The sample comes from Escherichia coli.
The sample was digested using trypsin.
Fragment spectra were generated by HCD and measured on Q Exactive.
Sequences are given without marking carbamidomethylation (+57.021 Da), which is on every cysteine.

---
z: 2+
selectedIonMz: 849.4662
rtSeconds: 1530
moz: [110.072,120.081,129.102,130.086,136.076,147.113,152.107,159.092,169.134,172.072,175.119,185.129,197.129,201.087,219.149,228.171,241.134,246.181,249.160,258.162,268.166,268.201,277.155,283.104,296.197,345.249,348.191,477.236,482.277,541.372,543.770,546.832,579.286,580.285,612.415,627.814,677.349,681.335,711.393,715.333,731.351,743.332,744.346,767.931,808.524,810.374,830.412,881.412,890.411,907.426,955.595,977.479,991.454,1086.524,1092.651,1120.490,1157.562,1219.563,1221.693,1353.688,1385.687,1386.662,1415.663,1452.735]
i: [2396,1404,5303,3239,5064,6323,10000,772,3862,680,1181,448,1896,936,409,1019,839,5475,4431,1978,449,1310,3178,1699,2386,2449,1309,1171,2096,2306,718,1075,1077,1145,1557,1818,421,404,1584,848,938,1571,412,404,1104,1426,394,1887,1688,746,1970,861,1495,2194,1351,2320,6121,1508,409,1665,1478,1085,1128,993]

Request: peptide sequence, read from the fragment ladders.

Neutral mass 1696.918 Da (precursor m/z 849.4662, 2+).

y series, read from the C-terminus, beginning at water plus a proton (19.018):
y1 147.113: +128.095 = K
y2 246.181: +99.068 = V
y3 345.249: +99.068 = V
y5 541.372: +196.123 = possibly P + V (order not shown)
y6 612.415: +71.043 = A
y? 808.524: +196.109 = possibly P + V (order not shown)
y? 955.595: +147.071 = F
y? 1092.651: +137.056 = H
y? 1221.693: +129.042 = E
End of the y ladder to MH+: 476.23 = an open gap

The b series is read from the N-terminus and starts from a proton (1.007):
b2 277.155: +276.148 = possibly L/I + Y (order not shown)
b3 348.191: +71.036 = A
b4 477.236: +129.045 = E
b6 743.332: +266.096 = possibly E + H (order not shown)
b7 890.411: +147.079 = F
b? 1086.524: +196.113 = possibly P + V (order not shown)
b? 1157.562: +71.038 = A
b? 1353.688: +196.126 = possibly P + V (order not shown)
What remains between the final b ion and the whole peptide (MH+, less water)? 326.23 = an open gap

What the steps support is <276.148>AEEHF<196.113>A<196.126>VVK; they leave the rest open.

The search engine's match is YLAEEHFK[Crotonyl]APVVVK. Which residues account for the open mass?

276.148 = YL (calculated 276.147)
196.113 = K[Crotonyl] (calculated 196.121)
196.126 = PV (calculated 196.121)
Calculated mass 1696.919 Da; observed 1696.918 Da.

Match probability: 99%
Peaks accounted for:
* 147.113 = y1
* 1157.562 = b9
* 246.181 = y2
* 129.102 = y1-H2O
* 136.076 = imm. Y
* 249.160 = a2
* 169.134 = int(PV-CO)
* 130.086 = y1-NH3
* 277.155 = b2
* 345.249 = y3
* 110.072 = imm. H
* 296.197 = int(PVV)
* 541.372 = y5
* 1086.524 = b8
* 955.595 = y8
* 197.129 = int(PV)
* 627.814 = b10++
* 890.411 = b7
* 1353.688 = b11
* 711.393 = y12++
* 743.332 = b6
* 612.415 = y6
* 120.081 = imm. F
* 1092.651 = y9
* 348.191 = b3
* 477.236 = b4
* 808.524 = y7
* 579.286 = b9++
* 546.832 = y9++
* 228.171 = y2-H2O
* 1452.735 = b12
* 201.087 = int(AE)
* 543.770 = b8++
* 268.166 = int(K[Crotonyl]A)
* 185.129 = int(LA)
* 677.349 = b11++
* 1221.693 = y10
* 767.931 = y13++